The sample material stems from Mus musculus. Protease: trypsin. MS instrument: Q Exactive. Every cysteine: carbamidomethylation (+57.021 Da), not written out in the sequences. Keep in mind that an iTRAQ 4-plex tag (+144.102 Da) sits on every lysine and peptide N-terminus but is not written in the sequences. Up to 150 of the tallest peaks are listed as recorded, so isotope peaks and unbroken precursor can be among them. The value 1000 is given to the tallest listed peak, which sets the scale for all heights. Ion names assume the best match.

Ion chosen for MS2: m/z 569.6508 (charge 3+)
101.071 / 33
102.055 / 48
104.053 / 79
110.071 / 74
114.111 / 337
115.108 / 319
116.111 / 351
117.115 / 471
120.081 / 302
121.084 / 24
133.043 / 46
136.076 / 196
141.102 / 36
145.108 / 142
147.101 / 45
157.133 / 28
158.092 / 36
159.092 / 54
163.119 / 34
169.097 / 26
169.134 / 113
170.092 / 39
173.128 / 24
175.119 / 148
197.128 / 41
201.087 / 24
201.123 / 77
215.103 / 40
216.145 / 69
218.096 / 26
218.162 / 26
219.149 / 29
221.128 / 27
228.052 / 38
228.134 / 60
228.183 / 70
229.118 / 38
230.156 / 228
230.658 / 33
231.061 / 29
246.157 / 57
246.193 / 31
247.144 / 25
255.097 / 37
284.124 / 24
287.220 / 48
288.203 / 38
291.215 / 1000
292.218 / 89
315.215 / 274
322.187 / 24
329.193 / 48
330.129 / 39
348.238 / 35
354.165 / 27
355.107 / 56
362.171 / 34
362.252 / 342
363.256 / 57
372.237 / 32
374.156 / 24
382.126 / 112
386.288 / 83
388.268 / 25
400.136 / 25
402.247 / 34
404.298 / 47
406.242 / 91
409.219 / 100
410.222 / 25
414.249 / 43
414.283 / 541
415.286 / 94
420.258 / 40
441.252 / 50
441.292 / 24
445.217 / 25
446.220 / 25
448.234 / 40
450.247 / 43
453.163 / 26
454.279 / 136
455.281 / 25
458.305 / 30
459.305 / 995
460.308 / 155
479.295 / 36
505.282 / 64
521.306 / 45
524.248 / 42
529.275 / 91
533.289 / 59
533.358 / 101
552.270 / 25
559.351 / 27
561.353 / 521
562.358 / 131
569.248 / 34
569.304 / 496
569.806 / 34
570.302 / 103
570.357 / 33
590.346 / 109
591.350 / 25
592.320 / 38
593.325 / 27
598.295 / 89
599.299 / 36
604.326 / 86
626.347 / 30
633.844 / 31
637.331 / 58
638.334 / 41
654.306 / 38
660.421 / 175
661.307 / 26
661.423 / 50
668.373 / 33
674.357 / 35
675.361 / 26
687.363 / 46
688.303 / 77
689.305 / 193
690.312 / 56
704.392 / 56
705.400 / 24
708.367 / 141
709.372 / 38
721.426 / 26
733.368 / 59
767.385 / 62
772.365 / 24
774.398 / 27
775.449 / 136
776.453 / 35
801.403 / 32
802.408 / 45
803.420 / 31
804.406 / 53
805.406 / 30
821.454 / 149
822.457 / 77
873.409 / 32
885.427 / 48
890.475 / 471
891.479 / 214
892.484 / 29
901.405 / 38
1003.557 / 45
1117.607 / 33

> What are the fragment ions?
[(291.22, "y1+"), (362.25, "y2+"), (459.31, "y3+"), (230.16, "y3++"), (590.35, "y4+"), (704.39, "y5+"), (216.15, "b1+"), (315.22, "b2+"), (414.28, "b3+"), (561.35, "b4+"), (660.42, "b5+"), (775.45, "b6+"), (890.48, "b7+"), (1003.56, "b8+"), (1117.61, "b9+"), (441.29, "y3-H2O+"), (687.36, "y5-NH3+"), (287.22, "a2+"), (386.29, "a3+"), (533.36, "a4+"), (141.10, "int PA-CO"), (169.10, "int PA"), (201.12, "int DL-CO"), (215.10, "int VD"), (219.15, "int VF-CO"), (228.13, "int LN"), (229.12, "int DL"), (231.06, "int DD"), (247.14, "int VF"), (330.13, "int VDD"), (362.17, "int FVD"), (104.05, "immonium M"), (120.08, "immonium F"), (145.11, "whole tag"), (114.11, "reporter ion"), (115.11, "reporter ion"), (116.11, "reporter ion"), (117.12, "reporter ion"), (121.08, "immonium F isotope"), (230.66, "y3++ isotope"), (292.22, "y1+ isotope"), (363.26, "y2+ isotope"), (415.29, "b3+ isotope"), (460.31, "y3+ isotope"), (562.36, "b4+ isotope"), (591.35, "y4+ isotope"), (661.42, "b5+ isotope"), (705.40, "y5+ isotope"), (776.45, "b6+ isotope"), (891.48, "b7+ isotope"), (892.48, "b7+ 2nd isotope")]

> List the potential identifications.
1. AVVFVDDLNMPAK 0.99

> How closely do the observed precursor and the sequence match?
That is an error of -0.6 ppm, since the calculated m/z is 569.6512.